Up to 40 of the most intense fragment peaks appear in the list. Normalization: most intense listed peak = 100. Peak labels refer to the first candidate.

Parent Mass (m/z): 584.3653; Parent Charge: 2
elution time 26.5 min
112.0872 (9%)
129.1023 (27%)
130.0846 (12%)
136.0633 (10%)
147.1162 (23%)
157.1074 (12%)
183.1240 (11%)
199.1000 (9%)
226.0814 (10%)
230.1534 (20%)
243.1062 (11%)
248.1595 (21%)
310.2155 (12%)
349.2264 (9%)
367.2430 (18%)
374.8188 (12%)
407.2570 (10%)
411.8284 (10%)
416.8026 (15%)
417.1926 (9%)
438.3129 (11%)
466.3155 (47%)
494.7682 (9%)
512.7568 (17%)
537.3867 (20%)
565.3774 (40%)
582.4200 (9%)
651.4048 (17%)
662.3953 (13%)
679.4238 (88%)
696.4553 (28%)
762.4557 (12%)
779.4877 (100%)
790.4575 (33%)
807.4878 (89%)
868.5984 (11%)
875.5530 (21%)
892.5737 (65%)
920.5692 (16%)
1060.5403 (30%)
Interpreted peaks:
- y2, 248.1595
- b3, 367.2430
- b4, 466.3155
- b5, 565.3774
- b6, 679.4238
- b7, 807.4878
- b8, 920.5692
- y1-H2O, 129.1023
- y1-NH3, 130.0846
- y2-H2O, 230.1534
- b6-NH3, 662.3953
- b7-NH3, 790.4575
- a5, 537.3867
- a7, 779.4877
- a8, 892.5737
- NQ internal, 243.1062
- imm. R-NH3, 112.0872
First choice: RPIVVNQITK (99%)
Mods: none | Molecular formula: C52H94N16O14 | Theoretical neutral mass: 1166.7135 Da | Explained intensity: 67% | Cleavages seen: 6 of 9 | Protein: Uncharacterized protein (Cgl0841, Q8NS41) | Protein positions: 14-23 | Taxon: Corynebacterium glutamicum | Neutral mass: 1166.716 Da | Stretches of unproven order: R1-I3, T9-K10

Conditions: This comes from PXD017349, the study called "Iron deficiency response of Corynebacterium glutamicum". The sample was obtained from Corynebacterium glutamicum ATCC 13032. Sample conditions: strain: ATCC 13032; genotype: wild type; material: cells; medium: glucose minimal medium; time: late exponential phase; treatment: regular iron; dose: 36 µM iron. Digestion protease: trypsin. Data acquired on TripleTOF 6600.